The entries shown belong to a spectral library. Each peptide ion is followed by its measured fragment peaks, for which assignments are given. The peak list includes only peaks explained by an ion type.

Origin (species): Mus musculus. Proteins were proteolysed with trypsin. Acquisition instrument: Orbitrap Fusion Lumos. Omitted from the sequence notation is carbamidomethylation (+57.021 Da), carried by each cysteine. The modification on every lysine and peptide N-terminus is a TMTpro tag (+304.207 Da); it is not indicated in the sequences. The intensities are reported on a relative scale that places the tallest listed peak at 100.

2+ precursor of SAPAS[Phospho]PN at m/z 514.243
230.113 29 y2+
299.135 26 y3-H3PO4+
305.214 16 whole tag
392.246 28 b1+
435.288 16 a2+
445.272 11 b2-H2O+
463.283 100 b2+
465.256 15 precursor-H3PO4++
467.224 11 y5-H3PO4+
631.372 6 b4+
700.393 17 b5-H3PO4+
P(correct): 98%